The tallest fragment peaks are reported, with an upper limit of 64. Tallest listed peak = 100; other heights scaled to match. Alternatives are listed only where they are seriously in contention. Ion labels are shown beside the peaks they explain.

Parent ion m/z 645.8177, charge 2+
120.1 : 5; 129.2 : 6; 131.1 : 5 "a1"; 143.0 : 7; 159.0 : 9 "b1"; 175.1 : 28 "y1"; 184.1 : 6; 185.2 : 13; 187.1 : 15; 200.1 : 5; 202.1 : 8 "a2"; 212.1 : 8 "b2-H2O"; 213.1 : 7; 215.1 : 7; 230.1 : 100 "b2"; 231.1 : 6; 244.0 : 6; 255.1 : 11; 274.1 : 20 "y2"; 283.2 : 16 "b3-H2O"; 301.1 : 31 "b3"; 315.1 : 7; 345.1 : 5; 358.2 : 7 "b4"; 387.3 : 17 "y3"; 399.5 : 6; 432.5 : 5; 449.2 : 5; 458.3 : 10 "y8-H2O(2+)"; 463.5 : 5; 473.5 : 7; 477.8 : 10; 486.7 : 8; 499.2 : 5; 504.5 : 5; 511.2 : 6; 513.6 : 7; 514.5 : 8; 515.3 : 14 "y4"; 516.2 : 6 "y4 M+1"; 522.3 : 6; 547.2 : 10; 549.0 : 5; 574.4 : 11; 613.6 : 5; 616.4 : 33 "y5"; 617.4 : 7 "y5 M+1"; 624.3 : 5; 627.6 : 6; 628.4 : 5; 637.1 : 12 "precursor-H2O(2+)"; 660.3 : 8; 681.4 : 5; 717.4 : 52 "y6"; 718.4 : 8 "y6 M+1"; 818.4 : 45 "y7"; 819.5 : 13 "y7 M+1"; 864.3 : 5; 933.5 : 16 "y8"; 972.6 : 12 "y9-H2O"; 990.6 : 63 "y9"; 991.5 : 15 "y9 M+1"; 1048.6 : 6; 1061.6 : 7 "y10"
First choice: (carb)-DAAGDTTTQIVR
Posterior probability: 0.85
Runners-up: anything else (0.15)
Modified residues: carbamylation on the N-terminus
Elemental formula: C51H87N17O22
Matched intensity: 68%
Order taken from the database: none

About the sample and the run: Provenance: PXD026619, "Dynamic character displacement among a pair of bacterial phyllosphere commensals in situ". The study covers Rhizobium sp. Leaf68 and Sphingomonas sp. Leaf257. Cell pellets lysed in urea with sonication, reduced, alkylated, trypsin digested, C18 desalted; analysed by nanoUPLC on Orbitrap Fusion Tribrid, 3% ACN/0.1% FA resolubilization. Protein cleavage by trypsin. How were the spectra acquired? On Orbitrap Fusion, using HCD. Fragments were measured at unit resolution, so match them within 0.5 m/z.